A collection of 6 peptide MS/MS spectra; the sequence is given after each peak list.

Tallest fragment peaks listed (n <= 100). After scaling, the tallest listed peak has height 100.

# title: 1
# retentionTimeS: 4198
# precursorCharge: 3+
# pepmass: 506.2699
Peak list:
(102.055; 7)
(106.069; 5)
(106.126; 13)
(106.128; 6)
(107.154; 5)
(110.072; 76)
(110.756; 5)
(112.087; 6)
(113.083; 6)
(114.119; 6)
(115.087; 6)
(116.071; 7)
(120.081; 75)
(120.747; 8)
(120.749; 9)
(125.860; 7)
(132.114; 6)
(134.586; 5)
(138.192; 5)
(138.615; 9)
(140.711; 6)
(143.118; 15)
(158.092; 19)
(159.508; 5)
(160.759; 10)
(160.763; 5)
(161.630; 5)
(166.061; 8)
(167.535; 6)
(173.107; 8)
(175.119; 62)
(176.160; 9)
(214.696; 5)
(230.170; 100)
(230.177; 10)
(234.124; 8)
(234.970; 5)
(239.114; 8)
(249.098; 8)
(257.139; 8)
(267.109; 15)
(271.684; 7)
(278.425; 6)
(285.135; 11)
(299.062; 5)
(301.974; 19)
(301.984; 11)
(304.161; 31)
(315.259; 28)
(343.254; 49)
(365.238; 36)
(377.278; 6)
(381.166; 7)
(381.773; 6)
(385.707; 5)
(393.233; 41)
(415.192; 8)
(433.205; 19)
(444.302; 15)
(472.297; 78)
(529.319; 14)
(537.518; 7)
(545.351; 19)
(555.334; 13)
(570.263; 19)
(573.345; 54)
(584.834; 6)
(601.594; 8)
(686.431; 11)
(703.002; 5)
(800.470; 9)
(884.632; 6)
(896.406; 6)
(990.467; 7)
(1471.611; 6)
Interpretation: (tmt)-IETINFHEER
ID confidence: firm
Calculated monoisotopic mass: 1515.7884 Da
Precursor mass error: -0.4 ppm
Matched intensity: 64%
Source protein: Cleavage and polyadenylation specificity factor 73 (Cpsf73, Q9VE51)
Position in protein: 141-150
Annotated peaks: 175.12 is y1 | 304.16 is y2 | 433.21 is y3 | 570.26 is y4 | 343.25 is b1 | 472.30 is b2 | 573.35 is b3 | 686.43 is b4 | 800.47 is b5 | 158.09 is y1-NH3 | 415.19 is y3-H2O | 555.33 is b3-H2O | 315.26 is a1 | 444.30 is a2 | 545.35 is a3 | 239.11 is internal HE-CO | 249.10 is internal HE-H2O | 257.14 is internal FH-CO | 267.11 is internal HE | 285.14 is internal FH | 102.06 is Imm-E | 110.07 is Imm-H | 112.09 is Imm-R-NH3 | 120.08 is Imm-F | 230.17 is intact tag

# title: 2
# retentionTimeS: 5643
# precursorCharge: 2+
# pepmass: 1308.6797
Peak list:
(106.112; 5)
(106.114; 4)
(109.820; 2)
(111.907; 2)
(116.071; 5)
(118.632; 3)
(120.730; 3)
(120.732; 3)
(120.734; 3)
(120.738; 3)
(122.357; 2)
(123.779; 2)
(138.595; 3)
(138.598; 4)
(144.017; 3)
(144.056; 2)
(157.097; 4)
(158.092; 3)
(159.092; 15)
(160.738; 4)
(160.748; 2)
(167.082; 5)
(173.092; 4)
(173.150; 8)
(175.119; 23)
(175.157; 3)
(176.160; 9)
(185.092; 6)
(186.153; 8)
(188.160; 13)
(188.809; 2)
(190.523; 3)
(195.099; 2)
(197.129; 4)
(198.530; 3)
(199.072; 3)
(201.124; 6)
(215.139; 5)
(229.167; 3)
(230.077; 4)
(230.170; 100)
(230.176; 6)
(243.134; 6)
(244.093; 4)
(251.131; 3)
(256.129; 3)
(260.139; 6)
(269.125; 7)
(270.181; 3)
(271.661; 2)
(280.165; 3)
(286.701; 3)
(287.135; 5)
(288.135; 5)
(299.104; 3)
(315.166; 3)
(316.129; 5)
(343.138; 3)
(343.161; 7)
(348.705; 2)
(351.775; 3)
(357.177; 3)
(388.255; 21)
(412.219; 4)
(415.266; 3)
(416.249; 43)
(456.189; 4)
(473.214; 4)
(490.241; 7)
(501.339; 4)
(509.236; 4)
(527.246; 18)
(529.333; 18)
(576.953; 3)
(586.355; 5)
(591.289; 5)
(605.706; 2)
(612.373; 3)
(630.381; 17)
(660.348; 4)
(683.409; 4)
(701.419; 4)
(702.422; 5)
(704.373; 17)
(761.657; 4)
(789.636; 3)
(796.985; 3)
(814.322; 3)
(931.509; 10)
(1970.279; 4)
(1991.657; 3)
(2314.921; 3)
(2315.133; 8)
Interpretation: (tmt)-WLTATELENVPSLNDITWER
ID confidence: good
Calculated monoisotopic mass: 2615.3434 Da
Precursor mass error: +0.5 ppm
Matched intensity: 55%
Annotated peaks: 175.12 is y1 | 490.24 is y3 | 591.29 is y4 | 704.37 is y5 | 416.25 is b1 | 529.33 is b2 | 630.38 is b3 | 701.42 is b4 | 931.51 is b6 | 158.09 is y1-NH3 | 287.14 is y2-NH3 | 473.21 is y3-NH3 | 612.37 is b3-H2O | 683.41 is b4-H2O | 388.26 is a1 | 501.34 is a2 | 315.17 is internal SLN | 343.16 is internal ENV | 357.18 is internal LEN | 412.22 is internal PSLN | 527.25 is internal PSLND | 159.09 is Imm-W | 230.17 is intact tag

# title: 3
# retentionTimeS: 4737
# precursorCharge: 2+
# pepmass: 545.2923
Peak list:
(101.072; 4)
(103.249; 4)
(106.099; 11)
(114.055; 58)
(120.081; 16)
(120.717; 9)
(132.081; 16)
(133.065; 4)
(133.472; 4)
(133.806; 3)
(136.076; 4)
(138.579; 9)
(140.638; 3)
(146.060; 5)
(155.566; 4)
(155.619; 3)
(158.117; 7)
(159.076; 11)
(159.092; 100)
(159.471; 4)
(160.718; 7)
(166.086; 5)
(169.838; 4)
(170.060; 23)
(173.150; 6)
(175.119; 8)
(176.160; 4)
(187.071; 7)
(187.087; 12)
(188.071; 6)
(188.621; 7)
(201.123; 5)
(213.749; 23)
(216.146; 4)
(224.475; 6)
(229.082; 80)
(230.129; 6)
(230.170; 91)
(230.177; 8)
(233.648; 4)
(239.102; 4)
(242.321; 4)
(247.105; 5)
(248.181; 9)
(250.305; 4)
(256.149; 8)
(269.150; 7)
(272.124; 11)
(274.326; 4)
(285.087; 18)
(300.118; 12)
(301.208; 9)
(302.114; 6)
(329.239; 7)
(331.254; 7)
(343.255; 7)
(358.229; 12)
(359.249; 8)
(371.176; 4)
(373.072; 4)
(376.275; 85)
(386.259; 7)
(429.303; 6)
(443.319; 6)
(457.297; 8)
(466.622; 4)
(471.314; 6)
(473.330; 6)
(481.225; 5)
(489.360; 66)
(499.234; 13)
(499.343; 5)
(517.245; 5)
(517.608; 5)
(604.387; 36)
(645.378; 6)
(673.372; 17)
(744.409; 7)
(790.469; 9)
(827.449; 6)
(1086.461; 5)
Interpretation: (ac)-ADAWDIK(tmt)
ID confidence: firm
Calculated monoisotopic mass: 1088.5705 Da
Precursor mass error: -0.4 ppm
Matched intensity: 55%
Source protein: N(6)-adenosine-methyltransferase MT-A70-like protein (Mettl3, Q9VCE6)
Position in protein: 2-8
Annotated peaks: 376.28 is y1 | 489.36 is y2 | 604.39 is y3 | 790.47 is y4 | 114.06 is b1 | 229.08 is b2 | 300.12 is b3 | 359.25 is y1-NH3 | 272.12 is a3 | 159.08 is internal DA-CO | 187.07 is internal DA | 302.11 is internal WD | 159.09 is Imm-W | 230.17 is intact tag

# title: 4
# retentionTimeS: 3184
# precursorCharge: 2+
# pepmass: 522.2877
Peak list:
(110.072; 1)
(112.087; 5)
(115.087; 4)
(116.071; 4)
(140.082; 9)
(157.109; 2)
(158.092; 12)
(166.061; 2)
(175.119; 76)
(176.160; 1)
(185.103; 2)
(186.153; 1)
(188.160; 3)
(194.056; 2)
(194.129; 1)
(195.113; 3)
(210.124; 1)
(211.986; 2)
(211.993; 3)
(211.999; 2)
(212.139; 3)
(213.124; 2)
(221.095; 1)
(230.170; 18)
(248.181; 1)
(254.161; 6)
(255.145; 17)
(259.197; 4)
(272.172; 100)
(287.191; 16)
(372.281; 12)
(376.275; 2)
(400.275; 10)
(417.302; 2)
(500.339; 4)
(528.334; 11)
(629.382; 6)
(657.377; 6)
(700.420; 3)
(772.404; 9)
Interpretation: (tmt)-GLQEDPR
ID confidence: firm
Calculated monoisotopic mass: 1042.5610 Da
Precursor mass error: -0.2 ppm
Matched intensity: 84%
Source protein: ATP-dependent helicase brm (brm, P25439)
Position in protein: 152-158
Annotated peaks: 175.12 is y1 | 272.17 is y2 | 287.19 is b1 | 400.28 is b2 | 528.33 is b3 | 657.38 is b4 | 772.40 is b5 | 157.11 is y1-H2O | 158.09 is y1-NH3 | 254.16 is y2-H2O | 255.15 is y2-NH3 | 259.20 is a1 | 372.28 is a2 | 500.34 is a3 | 629.38 is a4 | 112.09 is Imm-R-NH3 | 230.17 is intact tag

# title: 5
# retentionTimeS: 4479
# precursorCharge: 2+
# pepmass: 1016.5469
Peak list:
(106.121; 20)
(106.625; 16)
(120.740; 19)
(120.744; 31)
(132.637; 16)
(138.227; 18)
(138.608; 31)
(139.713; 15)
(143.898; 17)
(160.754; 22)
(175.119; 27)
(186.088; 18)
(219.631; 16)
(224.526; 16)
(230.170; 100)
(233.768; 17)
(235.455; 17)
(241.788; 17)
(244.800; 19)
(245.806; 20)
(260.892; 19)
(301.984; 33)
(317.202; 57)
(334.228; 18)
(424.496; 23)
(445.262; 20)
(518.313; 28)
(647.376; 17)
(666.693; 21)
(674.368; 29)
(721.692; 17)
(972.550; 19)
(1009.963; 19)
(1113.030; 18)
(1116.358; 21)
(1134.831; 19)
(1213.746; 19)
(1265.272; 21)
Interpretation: (tmt)-SQTQLTGDLGIVAEQSR
ID confidence: good
Calculated monoisotopic mass: 2031.0799 Da
Precursor mass error: -0.3 ppm
Matched intensity: 31%
Source protein: DNA ligase 1 (DNAlig1, Q9W1H4)
Position in protein: 209-225
Annotated peaks: 175.12 is y1 | 972.55 is y9 | 317.20 is b1 | 445.26 is b2 | 674.37 is b4 | 518.31 is a3 | 230.17 is intact tag

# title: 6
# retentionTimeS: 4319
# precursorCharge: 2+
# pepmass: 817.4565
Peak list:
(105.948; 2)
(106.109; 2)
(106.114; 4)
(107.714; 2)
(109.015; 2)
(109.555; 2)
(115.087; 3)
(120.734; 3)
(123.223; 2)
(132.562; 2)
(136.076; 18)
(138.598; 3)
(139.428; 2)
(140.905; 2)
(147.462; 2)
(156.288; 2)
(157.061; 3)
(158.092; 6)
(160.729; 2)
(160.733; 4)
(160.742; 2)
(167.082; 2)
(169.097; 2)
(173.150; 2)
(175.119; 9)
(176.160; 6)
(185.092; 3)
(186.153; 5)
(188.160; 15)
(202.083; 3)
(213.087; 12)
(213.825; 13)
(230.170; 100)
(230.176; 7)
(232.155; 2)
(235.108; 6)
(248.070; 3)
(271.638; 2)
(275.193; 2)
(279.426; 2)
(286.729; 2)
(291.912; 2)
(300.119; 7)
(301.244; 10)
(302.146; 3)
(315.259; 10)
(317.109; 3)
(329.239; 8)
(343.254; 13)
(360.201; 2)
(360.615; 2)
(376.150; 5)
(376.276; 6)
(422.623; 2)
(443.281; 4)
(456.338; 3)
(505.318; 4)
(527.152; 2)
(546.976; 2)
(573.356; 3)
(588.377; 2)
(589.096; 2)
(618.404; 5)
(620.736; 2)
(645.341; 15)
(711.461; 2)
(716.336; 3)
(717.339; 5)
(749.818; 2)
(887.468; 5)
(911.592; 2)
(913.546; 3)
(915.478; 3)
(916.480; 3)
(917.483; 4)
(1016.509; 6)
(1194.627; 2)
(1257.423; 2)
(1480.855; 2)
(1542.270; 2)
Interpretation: (tmt)-VNSDLEEIEK(tmt)
ID confidence: good
Calculated monoisotopic mass: 1632.8976 Da
Precursor mass error: +0.5 ppm
Matched intensity: 37%
Annotated peaks: 376.28 is y1 | 505.32 is y2 | 618.40 is y3 | 329.24 is b1 | 443.28 is b2 | 645.34 is b4 | 887.47 is b6 | 1016.51 is b7 | 301.24 is a1 | 230.17 is intact tag

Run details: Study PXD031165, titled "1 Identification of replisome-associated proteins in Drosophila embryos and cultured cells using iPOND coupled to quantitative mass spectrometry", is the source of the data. The biological source of the sample is Drosophila melanogaster. EdU pulse (about 10 min) or thymidine chase (30 min), formaldehyde fixation, click biotinylation, streptavidin capture; trypsin digestion, TMT10plex labelling, MudPIT LC-MS/MS on Exploris 480 (embryos) or Q Exactive HF (S2 cells), Proteome Discoverer search results. Sample conditions: material: whole embryos; time: 3-5 h after egg laying (post-MZT); extract: iPOND streptavidin pull-down of EdU-labelled nascent chromatin; multiplexed conditions: EdU pulse and thymidine chase replicates. Digestion protease: trypsin. Fragmentation method: HCD.